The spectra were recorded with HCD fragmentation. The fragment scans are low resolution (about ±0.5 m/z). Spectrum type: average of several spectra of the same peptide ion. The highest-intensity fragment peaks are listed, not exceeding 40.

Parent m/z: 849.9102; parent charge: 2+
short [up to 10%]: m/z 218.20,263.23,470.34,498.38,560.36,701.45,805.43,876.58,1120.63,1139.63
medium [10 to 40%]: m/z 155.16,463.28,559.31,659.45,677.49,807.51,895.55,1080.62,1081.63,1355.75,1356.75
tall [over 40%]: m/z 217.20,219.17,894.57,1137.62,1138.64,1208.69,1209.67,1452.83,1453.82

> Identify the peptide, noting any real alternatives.
M(ox)VPFAGWSMPIQYR, probability 99%

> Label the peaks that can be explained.
- a_2, 219.17
- a_4, 463.28
- y_5-NH3, 659.45
- b_7, 805.43
- y_6, 807.51
- y_7-H2O, 876.58
- y_7, 894.57
- y_7 isotope, 895.55
- y_8, 1080.62
- y_8 isotope, 1081.63
- y_9, 1137.62
- y_9 isotope, 1138.64
- y_10, 1208.69
- y_10 isotope, 1209.67
- y_11, 1355.75
- y_11 isotope, 1356.75
- y_12, 1452.83
- y_12 isotope, 1453.82

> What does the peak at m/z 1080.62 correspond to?
m/z 1080.62 represents y_8, namely the last 8 residues (WSMPIQYR), charge 1+.

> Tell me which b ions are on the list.
b7.

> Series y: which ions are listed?
y6, y7, y8, y9, y10, y11 and y12.